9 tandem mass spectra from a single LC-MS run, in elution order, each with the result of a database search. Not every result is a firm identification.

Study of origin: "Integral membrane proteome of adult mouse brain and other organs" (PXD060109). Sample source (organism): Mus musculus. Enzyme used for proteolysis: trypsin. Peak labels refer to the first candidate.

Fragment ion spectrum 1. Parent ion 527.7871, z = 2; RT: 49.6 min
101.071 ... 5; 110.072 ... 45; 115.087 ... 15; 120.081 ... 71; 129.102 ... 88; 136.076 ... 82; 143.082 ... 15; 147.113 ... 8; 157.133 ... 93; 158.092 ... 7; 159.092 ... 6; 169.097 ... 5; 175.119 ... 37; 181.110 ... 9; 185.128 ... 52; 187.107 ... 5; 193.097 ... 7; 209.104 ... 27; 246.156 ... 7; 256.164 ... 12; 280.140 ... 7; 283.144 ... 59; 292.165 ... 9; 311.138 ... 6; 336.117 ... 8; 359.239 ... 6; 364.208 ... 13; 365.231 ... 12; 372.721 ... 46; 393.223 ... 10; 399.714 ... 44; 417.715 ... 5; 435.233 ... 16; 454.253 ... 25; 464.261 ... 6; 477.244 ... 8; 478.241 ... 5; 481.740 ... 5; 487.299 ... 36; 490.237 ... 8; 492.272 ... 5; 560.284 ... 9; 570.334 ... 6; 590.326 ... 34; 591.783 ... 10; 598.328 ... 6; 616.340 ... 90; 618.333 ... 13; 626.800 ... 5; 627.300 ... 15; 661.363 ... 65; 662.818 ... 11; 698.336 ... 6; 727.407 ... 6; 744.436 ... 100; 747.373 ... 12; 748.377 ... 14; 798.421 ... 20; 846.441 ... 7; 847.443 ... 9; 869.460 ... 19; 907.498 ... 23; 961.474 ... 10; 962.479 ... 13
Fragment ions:
175.119 y1 +R
246.156 y2 +A
359.239 y3 +L
487.299 y4 +Q
616.340 y5 +E
744.436 y6 +K
372.721 y6(2+)
907.498 y7 +Y
454.253 y7(2+)
311.138 b2 +FY
158.092 y1-NH3
598.328 y5-H2O
727.407 y6-NH3
364.208 y6-NH3(2+)
283.144 a2
157.133 int(LA-CO)
185.128 int(LA)
292.165 int(YK)
101.071 Imm-Q
120.081 Imm-F
136.076 Imm-Y
Rank 1: FYKEQLAR - 0.99
Modifications: none
Calculated monoisotopic mass: 1053.5607 Da
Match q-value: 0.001

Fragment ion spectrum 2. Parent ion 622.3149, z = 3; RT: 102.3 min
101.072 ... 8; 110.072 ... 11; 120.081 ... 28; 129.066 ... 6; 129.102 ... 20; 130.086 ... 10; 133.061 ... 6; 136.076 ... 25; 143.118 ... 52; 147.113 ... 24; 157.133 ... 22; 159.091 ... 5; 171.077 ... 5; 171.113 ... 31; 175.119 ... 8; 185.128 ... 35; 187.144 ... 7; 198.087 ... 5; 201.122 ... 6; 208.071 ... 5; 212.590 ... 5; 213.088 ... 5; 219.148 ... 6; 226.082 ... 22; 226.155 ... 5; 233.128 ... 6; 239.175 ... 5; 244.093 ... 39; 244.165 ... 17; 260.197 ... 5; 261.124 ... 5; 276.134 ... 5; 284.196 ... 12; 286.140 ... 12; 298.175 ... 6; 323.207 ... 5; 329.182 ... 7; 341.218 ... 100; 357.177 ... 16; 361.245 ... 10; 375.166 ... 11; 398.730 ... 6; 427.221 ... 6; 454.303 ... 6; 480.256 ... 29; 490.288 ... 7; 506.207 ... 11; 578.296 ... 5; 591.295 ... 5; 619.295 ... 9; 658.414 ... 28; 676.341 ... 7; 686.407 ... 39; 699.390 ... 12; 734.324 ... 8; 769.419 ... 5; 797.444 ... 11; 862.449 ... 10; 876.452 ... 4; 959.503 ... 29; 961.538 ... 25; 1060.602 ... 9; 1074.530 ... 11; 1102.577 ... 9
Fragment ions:
147.113 y1 +K
260.197 y2 +I
361.245 y3 +T
658.414 y6 +PTV
1102.577 y10
244.093 b2 +(fo)-SQ
357.177 b3 +I
129.102 y1-H2O
130.086 y1-NH3
226.082 b2-H2O
329.182 a3
298.175 int(PTV)
101.072 Imm-Q
120.081 Imm-F
Rank 1: (fo)-SQIFSTASDNQPTVTIK - 0.30; or S(fo)QIFSTASDNQPTVTIK - 0.10
Same sequence; the site is what is uncertain.

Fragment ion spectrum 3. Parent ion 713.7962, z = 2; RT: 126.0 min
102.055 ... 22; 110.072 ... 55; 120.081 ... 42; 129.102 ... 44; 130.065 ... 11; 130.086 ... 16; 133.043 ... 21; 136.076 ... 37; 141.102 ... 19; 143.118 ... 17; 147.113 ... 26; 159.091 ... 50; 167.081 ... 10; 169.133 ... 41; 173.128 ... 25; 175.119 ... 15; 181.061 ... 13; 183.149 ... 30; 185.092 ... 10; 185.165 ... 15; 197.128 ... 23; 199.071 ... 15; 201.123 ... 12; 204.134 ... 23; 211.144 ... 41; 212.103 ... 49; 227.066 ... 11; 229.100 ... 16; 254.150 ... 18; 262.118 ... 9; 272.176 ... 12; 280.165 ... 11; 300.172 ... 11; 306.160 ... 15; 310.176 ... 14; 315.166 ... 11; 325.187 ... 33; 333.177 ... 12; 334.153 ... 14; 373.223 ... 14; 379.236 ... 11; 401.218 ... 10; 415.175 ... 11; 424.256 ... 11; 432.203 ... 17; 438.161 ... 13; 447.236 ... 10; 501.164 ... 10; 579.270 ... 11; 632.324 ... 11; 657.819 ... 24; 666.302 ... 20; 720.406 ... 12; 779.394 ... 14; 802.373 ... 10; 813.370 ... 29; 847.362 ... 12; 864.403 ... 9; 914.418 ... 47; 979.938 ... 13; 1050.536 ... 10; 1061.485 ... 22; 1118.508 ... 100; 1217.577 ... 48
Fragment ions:
147.113 y1 +K
204.134 y2 +G
333.177 y3 +E
632.324 y6 +DAL
779.394 y7 +F
501.164 b4
129.102 y1-H2O
130.086 y1-NH3
315.166 y3-H2O
229.100 a2
102.055 Imm-E
120.081 Imm-F
Rank 1: C(pyrocam)LEDM(ox)FDALEGK - 0.35

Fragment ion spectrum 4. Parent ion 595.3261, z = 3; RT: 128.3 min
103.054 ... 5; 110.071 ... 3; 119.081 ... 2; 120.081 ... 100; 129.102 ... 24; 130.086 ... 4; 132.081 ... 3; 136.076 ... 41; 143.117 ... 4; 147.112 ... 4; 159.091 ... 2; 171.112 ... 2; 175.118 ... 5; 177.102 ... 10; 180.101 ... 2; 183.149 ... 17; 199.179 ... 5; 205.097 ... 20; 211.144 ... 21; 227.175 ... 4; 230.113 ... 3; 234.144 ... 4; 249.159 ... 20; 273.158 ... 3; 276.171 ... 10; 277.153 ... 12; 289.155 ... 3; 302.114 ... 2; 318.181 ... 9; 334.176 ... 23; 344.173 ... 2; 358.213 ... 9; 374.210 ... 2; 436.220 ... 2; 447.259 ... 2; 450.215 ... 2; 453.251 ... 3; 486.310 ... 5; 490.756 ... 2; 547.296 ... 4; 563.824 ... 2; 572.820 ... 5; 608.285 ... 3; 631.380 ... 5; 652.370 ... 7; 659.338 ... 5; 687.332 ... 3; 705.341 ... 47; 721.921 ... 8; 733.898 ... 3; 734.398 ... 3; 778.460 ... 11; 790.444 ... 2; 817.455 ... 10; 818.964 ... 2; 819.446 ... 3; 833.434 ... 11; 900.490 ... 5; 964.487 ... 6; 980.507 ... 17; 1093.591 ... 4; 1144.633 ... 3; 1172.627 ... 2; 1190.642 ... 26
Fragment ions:
147.112 y1 +K
234.144 y2 +S
450.215 y4 +S(fo)T
608.285 y6 +SA
705.341 y7 +P
833.434 y8 +K
980.507 y9 +F
490.756 y9(2+)
1093.591 y10 +L
547.296 y10(2+)
1190.642 y11 +P
652.370 y12(2+) +L
733.898 y13(2+) +Y
790.444 y14(2+) +L
818.964 y15(2+) +G
205.097 b2 +FG
318.181 b3 +L
819.446 b15(2+)
129.102 y1-H2O
130.086 y1-NH3
687.332 y7-H2O
344.173 y7-H2O(2+)
1172.627 y11-H2O
177.102 a2
143.117 int(GL-CO)
171.112 int(GL)
183.149 int(LP-CO)
211.144 int(LP)
249.159 int(LY-CO)
276.171 int(FK)
277.153 int(LY)
334.176 int(GLY)
358.213 int(PLF)
374.210 int(YLP)
447.259 int(GLYL)
486.310 int(PLFK)
120.081 Imm-F
136.076 Imm-Y
734.398 y13(2+) isotope
Rank 1: FGLYLPLFKPSAS(fo)TSK - 0.50; or FGLYLPLFKPSAST(fo)SK - 0.30; or FGLYLPLFKPS(fo)ASTSK - 0.05; or FGLYLPLFKPSASTS(fo)K - 0.05
Same sequence; the site is what is uncertain.

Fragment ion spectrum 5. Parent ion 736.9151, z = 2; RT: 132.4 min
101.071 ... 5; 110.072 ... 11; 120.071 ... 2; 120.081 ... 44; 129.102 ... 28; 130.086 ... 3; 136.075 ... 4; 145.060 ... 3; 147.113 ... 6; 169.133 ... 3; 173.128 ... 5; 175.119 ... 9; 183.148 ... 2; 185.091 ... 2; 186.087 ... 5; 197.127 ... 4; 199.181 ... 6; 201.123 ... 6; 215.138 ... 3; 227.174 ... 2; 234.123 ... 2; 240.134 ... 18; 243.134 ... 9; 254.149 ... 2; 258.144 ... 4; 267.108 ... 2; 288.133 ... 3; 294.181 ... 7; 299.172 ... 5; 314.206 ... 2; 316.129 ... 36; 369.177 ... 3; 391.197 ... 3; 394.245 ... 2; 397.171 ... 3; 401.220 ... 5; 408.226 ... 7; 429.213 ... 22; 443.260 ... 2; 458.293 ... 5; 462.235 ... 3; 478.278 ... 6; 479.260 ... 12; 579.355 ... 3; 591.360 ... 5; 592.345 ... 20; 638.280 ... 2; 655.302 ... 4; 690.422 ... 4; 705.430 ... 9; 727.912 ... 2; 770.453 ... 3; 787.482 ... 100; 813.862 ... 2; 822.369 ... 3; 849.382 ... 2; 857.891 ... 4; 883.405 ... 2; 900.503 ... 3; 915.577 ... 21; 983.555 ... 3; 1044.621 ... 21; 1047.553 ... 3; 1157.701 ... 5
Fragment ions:
175.119 y1 +R
478.278 y4 +GFV
591.360 y5 +L
787.482 y7 +PV
394.245 y7(2+)
915.577 y8 +K
458.293 y8(2+)
1044.621 y9 +E
1157.701 y10 +L
579.355 y10(2+)
316.129 b3 +AN(-nh3)F
429.213 b4 +L
770.453 y7-NH3
288.133 a3
401.220 a4
727.912 p-H2O(2+)
169.133 int(PV-CO)
197.127 int(PV)
215.138 int(LE-CO)
240.134 int(EK-H2O)
243.134 int(LE)
258.144 int(EK)
120.081 Imm-F
Rank 1: AN(-nh3)FLEKPVLGFVR - 0.40

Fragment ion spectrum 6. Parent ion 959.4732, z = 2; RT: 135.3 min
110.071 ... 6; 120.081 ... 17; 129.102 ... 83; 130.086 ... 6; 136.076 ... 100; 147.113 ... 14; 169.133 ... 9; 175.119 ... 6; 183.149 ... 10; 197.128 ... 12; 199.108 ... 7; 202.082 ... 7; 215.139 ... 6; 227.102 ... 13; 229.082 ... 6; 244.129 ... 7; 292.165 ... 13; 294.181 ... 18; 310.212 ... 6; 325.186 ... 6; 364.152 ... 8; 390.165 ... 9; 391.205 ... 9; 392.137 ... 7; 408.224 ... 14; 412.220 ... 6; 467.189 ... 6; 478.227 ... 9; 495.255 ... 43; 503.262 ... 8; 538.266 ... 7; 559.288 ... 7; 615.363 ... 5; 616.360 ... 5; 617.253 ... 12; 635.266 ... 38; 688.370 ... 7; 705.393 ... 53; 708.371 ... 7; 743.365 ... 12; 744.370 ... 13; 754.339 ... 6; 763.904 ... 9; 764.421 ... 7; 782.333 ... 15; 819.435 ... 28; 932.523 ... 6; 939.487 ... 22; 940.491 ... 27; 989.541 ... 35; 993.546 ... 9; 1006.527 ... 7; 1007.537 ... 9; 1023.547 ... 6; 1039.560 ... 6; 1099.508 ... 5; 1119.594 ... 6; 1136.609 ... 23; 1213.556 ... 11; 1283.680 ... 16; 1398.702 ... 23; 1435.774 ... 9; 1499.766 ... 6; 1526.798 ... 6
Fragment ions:
147.113 y1 +K
294.181 y2 +F
408.224 y3 +N
495.255 y4 +S
705.393 y6 +PI
819.435 y7 +N
932.523 y8 +I
989.541 y9 +G
1136.609 y10 +F
1283.680 y11 +F
1398.702 y12 +D
1526.798 y13 +K
763.904 y13(2+)
229.082 b2 +(fo)-EA
635.266 b5 +YKD
782.333 b6 +F
1099.508 b9 +FGI
1213.556 b10 +N
129.102 y1-H2O
130.086 y1-NH3
478.227 y4-NH3
688.370 y6-NH3
617.253 b5-H2O
364.152 a3
754.339 a6
202.082 int(SN)
244.129 int(KD)
292.165 int(YK)
325.186 int(INP)
412.220 int(NPIS)
467.189 int(DFFG)
538.266 int(KDFF)
559.288 int(PISNF)
120.081 Imm-F
136.076 Imm-Y
Rank 1: (fo)-EAYKDFFGINPISNFK - 0.90
Modifications: formylation on the N-terminus
Calculated monoisotopic mass: 1916.9309 Da
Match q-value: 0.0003

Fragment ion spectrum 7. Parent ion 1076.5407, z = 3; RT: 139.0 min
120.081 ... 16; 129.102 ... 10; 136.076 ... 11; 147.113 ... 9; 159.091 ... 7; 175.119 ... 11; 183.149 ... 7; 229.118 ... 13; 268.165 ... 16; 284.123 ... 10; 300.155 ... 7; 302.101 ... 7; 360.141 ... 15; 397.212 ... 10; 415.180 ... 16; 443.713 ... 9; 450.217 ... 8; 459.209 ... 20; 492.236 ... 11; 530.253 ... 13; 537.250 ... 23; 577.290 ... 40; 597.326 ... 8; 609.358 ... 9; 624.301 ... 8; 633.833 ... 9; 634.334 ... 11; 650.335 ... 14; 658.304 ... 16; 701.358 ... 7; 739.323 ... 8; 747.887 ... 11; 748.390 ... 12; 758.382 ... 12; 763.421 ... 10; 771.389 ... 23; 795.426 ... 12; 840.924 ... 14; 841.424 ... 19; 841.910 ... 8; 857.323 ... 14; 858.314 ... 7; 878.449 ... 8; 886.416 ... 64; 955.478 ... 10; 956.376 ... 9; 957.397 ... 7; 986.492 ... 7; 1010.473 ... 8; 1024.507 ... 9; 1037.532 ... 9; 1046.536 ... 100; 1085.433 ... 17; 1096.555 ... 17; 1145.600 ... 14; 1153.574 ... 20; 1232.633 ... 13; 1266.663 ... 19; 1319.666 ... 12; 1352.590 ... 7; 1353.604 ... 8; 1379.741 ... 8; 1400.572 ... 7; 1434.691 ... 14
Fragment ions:
147.113 y1 +K
450.217 y4 +STD
537.250 y5 +S
650.335 y6 +I
763.421 y7 +I
878.449 y8 +D
1046.536 y10 +PA
1145.600 y11 +V
1232.633 y12 +S
1319.666 y13 +S
1434.691 y14 +D
360.141 b3 +(fo)-GHH
459.209 b4 +V
530.253 b5 +A
658.304 b6 +Q
771.389 b7 +L
886.416 b8 +D
443.713 b8(2+)
492.236 b9(2+) +P
1096.555 b10 +L
1153.574 b11 +G
577.290 b11(2+)
1266.663 b12 +I
633.833 b12(2+)
1379.741 b13 +L
747.887 b14(2+) +D
840.924 b16(2+) +AD
129.102 y1-H2O
229.118 int(LD)
268.165 int(PLG)
284.123 int(PAD)
300.155 int(LDA)
302.101 int(DAD)
415.180 int(LDAD)
597.326 int(PADIIS)
609.358 int(PLGILD)
634.334 b12(2+) isotope
748.390 b14(2+) isotope
841.424 b16(2+) isotope
Rank 1: (fo)-GHHVAQLDPLGILDADLDSSVPADIISSTDK - 0.90
Modifications: formylation on the N-terminus
Calculated monoisotopic mass: 3226.5994 Da
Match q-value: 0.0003

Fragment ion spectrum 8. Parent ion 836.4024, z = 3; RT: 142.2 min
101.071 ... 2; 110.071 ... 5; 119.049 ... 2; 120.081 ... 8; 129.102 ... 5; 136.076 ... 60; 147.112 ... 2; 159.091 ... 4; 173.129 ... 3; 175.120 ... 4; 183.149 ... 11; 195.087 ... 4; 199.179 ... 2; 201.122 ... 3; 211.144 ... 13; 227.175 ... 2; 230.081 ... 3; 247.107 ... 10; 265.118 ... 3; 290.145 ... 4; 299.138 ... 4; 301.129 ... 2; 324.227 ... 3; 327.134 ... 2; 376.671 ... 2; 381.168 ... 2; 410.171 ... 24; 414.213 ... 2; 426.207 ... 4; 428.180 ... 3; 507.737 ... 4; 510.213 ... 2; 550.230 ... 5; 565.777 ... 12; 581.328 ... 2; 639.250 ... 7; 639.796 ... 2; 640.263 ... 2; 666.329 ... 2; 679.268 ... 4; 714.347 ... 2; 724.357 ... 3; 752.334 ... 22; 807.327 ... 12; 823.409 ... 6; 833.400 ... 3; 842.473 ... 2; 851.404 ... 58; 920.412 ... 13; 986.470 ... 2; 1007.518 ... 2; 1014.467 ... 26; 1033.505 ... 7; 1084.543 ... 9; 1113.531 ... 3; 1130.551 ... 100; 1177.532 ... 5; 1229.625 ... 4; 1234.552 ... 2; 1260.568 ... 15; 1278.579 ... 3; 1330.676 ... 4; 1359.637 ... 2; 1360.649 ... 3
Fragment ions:
175.120 y1 +R
290.145 y2 +S(fo)
550.230 y4 +ME
679.268 y5 +E
807.327 y6 +Q
920.412 y7 +I
1033.505 y8 +L
1130.551 y9 +P
565.777 y9(2+)
1229.625 y10 +V
1330.676 y11 +T
195.087 b2 +HG
381.168 b3 +W
510.213 b4 +E
639.250 b5 +E
752.334 b6 +L
376.671 b6(2+)
851.404 b7 +V
426.207 b7(2+)
1014.467 b8 +Y
507.737 b8(2+)
1177.532 b9 +Y
1278.579 b10 +T
639.796 b10(2+)
1113.531 y9-NH3
833.400 b7-H2O
1260.568 b10-H2O
1359.637 b11-H2O
823.409 a7
986.470 a8
173.129 int(TV-CO)
183.149 int(PL-CO)
199.179 int(LI-CO)
201.122 int(TV)
211.144 int(PL)
227.175 int(LI)
247.107 int(YT-H2O)
265.118 int(YT)
299.138 int(YY-CO)
324.227 int(PLI)
327.134 int(YY)
410.171 int(YYT-H2O)
428.180 int(YYT)
581.328 int(PLIQE)
101.071 Imm-Q
110.071 Imm-H
136.076 Imm-Y
159.091 Imm-W
1360.649 b11-H2O isotope
Rank 1: HGWEELVYYTVPLIQEMES(fo)R - 0.90
Modifications: formylation on S19
Calculated monoisotopic mass: 2506.1839 Da
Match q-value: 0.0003

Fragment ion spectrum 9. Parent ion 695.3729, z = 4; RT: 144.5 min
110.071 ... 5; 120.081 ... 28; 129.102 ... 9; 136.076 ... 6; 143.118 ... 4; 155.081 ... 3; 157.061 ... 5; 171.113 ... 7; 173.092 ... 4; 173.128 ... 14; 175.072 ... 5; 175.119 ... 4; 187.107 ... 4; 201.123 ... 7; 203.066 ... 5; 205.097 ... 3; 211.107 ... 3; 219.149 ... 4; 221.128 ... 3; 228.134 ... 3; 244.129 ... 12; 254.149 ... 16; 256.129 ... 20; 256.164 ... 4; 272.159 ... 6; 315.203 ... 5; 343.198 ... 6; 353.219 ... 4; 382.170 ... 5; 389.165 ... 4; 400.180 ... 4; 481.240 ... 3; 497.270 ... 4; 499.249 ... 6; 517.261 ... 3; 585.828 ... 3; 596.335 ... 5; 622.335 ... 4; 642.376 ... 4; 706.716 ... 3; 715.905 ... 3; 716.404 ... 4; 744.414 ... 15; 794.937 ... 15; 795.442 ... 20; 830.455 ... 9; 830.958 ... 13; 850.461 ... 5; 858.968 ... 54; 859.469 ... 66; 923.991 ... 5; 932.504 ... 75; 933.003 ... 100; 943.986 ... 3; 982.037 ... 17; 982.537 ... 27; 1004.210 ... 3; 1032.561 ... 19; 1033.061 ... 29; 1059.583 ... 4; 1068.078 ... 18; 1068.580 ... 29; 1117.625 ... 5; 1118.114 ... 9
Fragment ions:
175.119 y1 +R
585.828 y10(2+)
642.376 y11(2+) +L
715.905 y12(2+) +F
744.414 y13(2+) +G
794.937 y14(2+) +T
830.455 y15(2+) +A
858.968 y16(2+) +G
932.504 y17(2+) +F
982.037 y18(2+) +V
1032.561 y19(2+) +T
1068.078 y20(2+) +A
1117.625 y21(2+) +V
175.072 b2 +SS
389.165 b4 +VS(fo)
850.461 y16-NH3(2+)
923.991 y17-NH3(2+)
157.061 b2-H2O
256.129 b3-H2O
143.118 int(VA-CO)
155.081 int(AT-H2O)
171.113 int(VA)
173.092 int(AT)
173.128 int(TV-CO)
187.107 int(SV)
201.123 int(TV)
205.097 int(FG)
254.149 int(VAT-H2O)
256.164 int(GVV)
272.159 int(VAT)
110.071 Imm-H
120.081 Imm-F
136.076 Imm-Y
716.404 y12(2+) isotope
795.442 y14(2+) isotope
830.958 y15(2+) isotope
859.469 y16(2+) isotope
933.003 y17(2+) isotope
982.537 y18(2+) isotope
1033.061 y19(2+) isotope
1068.580 y20(2+) isotope
Rank 1: SSVS(fo)GVVATVFGATGFLGRYVVNHLGR - 0.45